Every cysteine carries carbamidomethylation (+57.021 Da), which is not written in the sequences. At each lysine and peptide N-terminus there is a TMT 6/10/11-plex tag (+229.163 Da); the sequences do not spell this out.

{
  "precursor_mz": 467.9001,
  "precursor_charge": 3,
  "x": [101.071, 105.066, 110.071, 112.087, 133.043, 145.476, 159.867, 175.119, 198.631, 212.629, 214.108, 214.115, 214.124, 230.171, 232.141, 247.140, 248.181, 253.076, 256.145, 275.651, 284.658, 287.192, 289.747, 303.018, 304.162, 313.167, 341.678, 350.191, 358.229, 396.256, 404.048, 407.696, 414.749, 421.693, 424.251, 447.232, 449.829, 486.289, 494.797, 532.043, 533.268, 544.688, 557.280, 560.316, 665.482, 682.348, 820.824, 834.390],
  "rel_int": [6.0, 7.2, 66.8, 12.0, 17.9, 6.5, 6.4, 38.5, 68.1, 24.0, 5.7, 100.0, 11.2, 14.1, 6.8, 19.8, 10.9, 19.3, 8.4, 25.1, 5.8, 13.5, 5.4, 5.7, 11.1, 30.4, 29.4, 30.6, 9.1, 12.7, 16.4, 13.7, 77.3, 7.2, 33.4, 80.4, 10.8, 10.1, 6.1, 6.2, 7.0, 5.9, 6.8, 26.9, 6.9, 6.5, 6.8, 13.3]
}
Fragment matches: y1 175.119 | y2 232.141 | y4 447.232 | y5 560.316 | y8 834.390 | b1 287.192 | b2 424.251 | b2²⁺ 212.629 | b3²⁺ 256.145 | b4²⁺ 284.658 | b5²⁺ 313.167 | b6 682.348 | b6²⁺ 341.678 | b7²⁺ 421.693 | b3-H2O²⁺ 247.140 | b4-H2O²⁺ 275.651 | b5-H2O²⁺ 304.162 | a2 396.256 | imm(Q) 101.071 | imm(H) 110.071 | imm(R-NH3) 112.087 | imm(C(cam)) 133.043 | tag ion 230.171
Peptide candidates:
1. GHSGGGCISQGR: 0.99
Mods: only the fixed ones
Theoretical neutral mass: 1400.6782 Da
Precursor mass error: +0.2 ppm
Explained intensity: 53%
Backbone bonds with an ion: 10 of 11
Termini: one end was not made by the enzyme
Residues the ladder does not order: S9-Q10

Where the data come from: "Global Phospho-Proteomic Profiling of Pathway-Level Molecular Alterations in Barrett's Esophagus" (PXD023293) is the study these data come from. The specimen is from Homo sapiens. Enzymatic digestion was performed using trypsin. Spectrometer: Q Exactive HF-X. Where isotope peaks gave a fragment's charge, it was converted to its singly charged m/z.